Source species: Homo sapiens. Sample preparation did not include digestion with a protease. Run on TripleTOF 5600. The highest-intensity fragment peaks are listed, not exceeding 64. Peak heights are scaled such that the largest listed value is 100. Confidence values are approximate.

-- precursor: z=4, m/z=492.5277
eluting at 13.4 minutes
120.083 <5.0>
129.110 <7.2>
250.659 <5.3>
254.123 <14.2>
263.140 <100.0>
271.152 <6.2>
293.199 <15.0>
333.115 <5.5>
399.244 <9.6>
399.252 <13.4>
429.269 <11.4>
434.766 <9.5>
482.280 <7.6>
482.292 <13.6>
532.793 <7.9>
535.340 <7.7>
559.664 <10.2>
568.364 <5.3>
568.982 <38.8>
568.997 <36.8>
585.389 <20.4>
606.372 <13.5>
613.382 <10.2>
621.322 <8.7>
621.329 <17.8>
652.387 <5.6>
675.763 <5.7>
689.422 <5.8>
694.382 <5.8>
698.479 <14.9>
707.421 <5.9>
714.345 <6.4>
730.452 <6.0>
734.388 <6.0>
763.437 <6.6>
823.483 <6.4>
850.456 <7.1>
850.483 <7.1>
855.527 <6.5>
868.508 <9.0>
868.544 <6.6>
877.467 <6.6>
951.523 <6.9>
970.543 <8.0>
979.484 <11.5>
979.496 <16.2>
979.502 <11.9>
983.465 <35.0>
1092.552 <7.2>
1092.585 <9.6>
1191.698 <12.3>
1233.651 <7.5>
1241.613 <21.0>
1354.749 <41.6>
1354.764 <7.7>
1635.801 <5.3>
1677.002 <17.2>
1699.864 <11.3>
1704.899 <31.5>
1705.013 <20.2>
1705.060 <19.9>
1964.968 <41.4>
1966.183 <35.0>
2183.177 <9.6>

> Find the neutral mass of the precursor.
It is 1966.082 Da, since (m/z − 1.00728) × 4 gives that value.

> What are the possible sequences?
{"NRKTILEDEKRLAHPF": "99%"}

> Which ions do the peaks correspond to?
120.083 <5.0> [F immonium]
129.110 <7.2> [?]
250.659 <5.3> [?]
254.123 <14.2> [b2-NH3]
263.140 <100.0> [y2]
271.152 <6.2> [b2]
293.199 <15.0> [?]
333.115 <5.5> [?]
399.244 <9.6> [b3]
399.252 <13.4> [?]
429.269 <11.4> [?]
434.766 <9.5> [y7^2+]
482.280 <7.6> [b4-H2O]
482.292 <13.6> [?]
532.793 <7.9> [?]
535.340 <7.7> [?]
559.664 <10.2> [?]
568.364 <5.3> [?]
568.982 <38.8> [b14^3+]
568.997 <36.8> [?]
585.389 <20.4> [a5]
606.372 <13.5> [?]
613.382 <10.2> [b5]
621.322 <8.7> [y10^2+]
621.329 <17.8> [?]
652.387 <5.6> [?]
675.763 <5.7> [?]
689.422 <5.8> [?]
694.382 <5.8> [?]
698.479 <14.9> [?]
707.421 <5.9> [?]
714.345 <6.4> [?]
730.452 <6.0> [?]
734.388 <6.0> [y12^2+]
763.437 <6.6> [?]
823.483 <6.4> [?]
850.456 <7.1> [?]
850.483 <7.1> [?]
855.527 <6.5> [?]
868.508 <9.0> [y7]
868.544 <6.6> [?]
877.467 <6.6> [?]
951.523 <6.9> [?]
970.543 <8.0> [b8]
979.484 <11.5> [?]
979.496 <16.2> [?]
979.502 <11.9> [?]
983.465 <35.0> [?]
1092.552 <7.2> [?]
1092.585 <9.6> [?]
1191.698 <12.3> [?]
1233.651 <7.5> [?]
1241.613 <21.0> [y10]
1354.749 <41.6> [?]
1354.764 <7.7> [?]
1635.801 <5.3> [?]
1677.002 <17.2> [?]
1699.864 <11.3> [?]
1704.899 <31.5> [?]
1705.013 <20.2> [?]
1705.060 <19.9> [?]
1964.968 <41.4> [?]
1966.183 <35.0> [?]
2183.177 <9.6> [?]

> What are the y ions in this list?
y2, y7, y10 and y12.

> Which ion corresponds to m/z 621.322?
The ion at m/z 621.322 is y10^2+, corresponding to the last 10 residues (EDEKRLAHPF), charge 2+.

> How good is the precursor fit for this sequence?
The computed m/z is 492.5260; the error is therefore +3.5 ppm.

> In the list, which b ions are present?
b2, b3, b5, b8 and b14.